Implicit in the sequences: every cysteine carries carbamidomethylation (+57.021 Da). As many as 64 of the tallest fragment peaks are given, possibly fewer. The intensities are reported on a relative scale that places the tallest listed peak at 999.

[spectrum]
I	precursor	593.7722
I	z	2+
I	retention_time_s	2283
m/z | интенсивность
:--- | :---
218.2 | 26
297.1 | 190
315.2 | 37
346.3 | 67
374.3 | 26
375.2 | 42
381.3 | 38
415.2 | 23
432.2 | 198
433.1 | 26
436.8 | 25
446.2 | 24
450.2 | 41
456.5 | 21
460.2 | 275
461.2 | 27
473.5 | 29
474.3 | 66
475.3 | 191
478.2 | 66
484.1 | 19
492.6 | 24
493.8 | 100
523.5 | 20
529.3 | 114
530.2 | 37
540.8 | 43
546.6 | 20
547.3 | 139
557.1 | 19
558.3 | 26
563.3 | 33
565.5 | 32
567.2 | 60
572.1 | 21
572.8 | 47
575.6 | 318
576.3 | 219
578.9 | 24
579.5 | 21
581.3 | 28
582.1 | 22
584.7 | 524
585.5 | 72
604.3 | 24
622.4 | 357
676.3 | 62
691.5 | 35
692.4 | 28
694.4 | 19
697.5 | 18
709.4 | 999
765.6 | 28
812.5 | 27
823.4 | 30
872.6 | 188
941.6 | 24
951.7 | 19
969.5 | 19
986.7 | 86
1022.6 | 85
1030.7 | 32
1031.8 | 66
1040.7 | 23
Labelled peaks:
ion	m/z
y2 +AK	218.2
y3 +Q	346.3
y4 +E	475.3
y5 +F	622.4
y6 +S	709.4
y7 +Y	872.6
y7^2	436.8
y8 +N	986.7
y8^2	493.8
y9^2 +A	529.3
b3 +EAN	315.2
b4 +Y	478.2
y5-H2O	604.3
b3-H2O	297.1
b4-H2O	460.2
b5-H2O	547.3
b6-H2O	694.4
b7-H2O	823.4
b9-H2O	1022.6
a4	450.2
precursor-H2O^2	584.7
Hits: {"EANYSFEQAK": "99%"}
PTMs: none | Formula: C52H75N13O19 | Theoretical neutral mass: 1185.5302 Da | Bonds covered: 8 of 9 | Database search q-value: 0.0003

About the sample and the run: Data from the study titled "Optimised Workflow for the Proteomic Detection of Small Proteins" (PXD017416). Sample species: Bacillus subtilis subsp. subtilis str. 168. Experimental condition: strain: 168 trp+; material: cells; extract: trypsin digest; method: LTQ Orbitrap Elite, CID. Digestion: trypsin. The fragmentation method was CID. MS2 resolution: low (0.5 m/z tolerance).